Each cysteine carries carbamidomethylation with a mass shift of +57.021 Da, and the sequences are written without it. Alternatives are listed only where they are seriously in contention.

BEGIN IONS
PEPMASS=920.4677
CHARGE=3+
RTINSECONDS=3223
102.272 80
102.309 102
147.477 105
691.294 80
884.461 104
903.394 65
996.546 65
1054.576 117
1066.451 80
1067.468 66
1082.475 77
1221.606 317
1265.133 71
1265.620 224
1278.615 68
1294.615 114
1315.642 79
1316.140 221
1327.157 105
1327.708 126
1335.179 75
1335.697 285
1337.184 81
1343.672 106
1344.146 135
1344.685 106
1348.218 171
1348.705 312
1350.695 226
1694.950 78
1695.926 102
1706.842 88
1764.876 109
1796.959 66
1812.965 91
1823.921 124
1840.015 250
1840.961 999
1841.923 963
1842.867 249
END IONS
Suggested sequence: ITSLPAM[Oxidation]HLGLLSDLVYLDCQNNR (prob. 0.90)
Chemical formula: C119H195N33O38S2
Error: +1.1 ppm
Bonds covered: 8 of 23
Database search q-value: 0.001
Observed mass: 2758.381 Da
Residues the ladder does not order: L4-H8, L9-G10, L11-D14, L15-V16, L18-R24
Fragment matches:
1221.606: z21^2
1316.140: z23^2 iso1
1054.576: c10
884.461: c8
1706.842: z14
1066.451: z8
691.294: y5
1315.642: z23^2
1694.950: c16
1082.475: y8
1265.133: z22^2
1278.615: z10
1067.468: z8+H
996.546: c9-H
903.394: z7

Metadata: Instrument: Orbitrap Fusion ETD; fragmentation: ETD. Sample: chemically synthesised peptides.